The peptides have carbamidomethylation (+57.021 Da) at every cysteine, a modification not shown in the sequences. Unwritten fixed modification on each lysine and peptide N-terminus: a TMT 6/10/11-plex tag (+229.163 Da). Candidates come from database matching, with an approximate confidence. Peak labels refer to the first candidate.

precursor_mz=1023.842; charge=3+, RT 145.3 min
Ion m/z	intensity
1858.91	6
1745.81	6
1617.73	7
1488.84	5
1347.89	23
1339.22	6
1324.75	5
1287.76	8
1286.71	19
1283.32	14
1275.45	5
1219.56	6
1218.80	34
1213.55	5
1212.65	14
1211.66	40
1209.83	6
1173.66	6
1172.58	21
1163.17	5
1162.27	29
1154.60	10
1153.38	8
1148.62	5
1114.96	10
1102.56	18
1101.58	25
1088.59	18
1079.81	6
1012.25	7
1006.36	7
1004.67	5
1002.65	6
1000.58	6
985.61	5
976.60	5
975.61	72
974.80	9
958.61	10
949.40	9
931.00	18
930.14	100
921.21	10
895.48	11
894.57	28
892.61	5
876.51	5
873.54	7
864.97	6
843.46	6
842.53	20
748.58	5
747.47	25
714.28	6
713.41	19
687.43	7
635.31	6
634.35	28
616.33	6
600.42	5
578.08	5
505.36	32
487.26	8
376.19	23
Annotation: {"y1": 376.19, "b2": 487.26, "y2": 505.36, "b3": 600.42, "y3-H2O": 616.33, "y3": 634.35, "y3 isotope": 635.31, "b4": 713.41, "b4 isotope": 714.28, "y4": 747.47, "y4 isotope": 748.58, "b5": 842.53, "b5 isotope": 843.46, "b13++": 873.54, "y5-H2O": 876.51, "y13++": 892.61, "y5": 894.57, "y5 isotope": 895.48, "b14-H2O++": 921.21, "b14++": 930.14, "y14++ or b15-H2O++": 949.40, "b15++": 958.61, "b6": 1002.65, "b17++": 1088.59, "b7": 1101.58, "b7 isotope": 1102.56, "y17++": 1114.96, "y7": 1154.60, "b18++": 1162.27, "b8": 1172.58, "b8 isotope": 1173.66, "b19-H2O++": 1209.83, "y8": 1211.66, "y8 isotope": 1212.65, "b19++": 1218.80, "b20++ or y20-H2O++": 1283.32, "b9": 1286.71, "b9 isotope": 1287.76, "y9": 1324.75, "b21++ or y21-H2O++": 1347.89, "b11": 1488.84, "b12": 1617.73, "b13": 1745.81, "b14": 1858.91}
Best candidate: QELIECVANSDEQLGEMFLEEK (confidence 99%)
Chemical formula: C126[13C]8H215N29[15N]2O46S2; Calculated mass: 3068.5088 Da; Matched intensity: 78%; Backbone bonds with an ion: 18 of 21; From protein: Elongation factor G, mitochondrial (GFM1, Q96RP9); Residues the ladder does not order: Q1-E2, S10-D11, E16-M17

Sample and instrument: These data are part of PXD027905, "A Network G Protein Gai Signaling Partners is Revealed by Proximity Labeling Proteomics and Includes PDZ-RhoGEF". This sample is of Homo sapiens origin. enzyme=trypsin. Measured on Orbitrap Fusion (CID). Fragment m/z values are accurate only to about 0.5.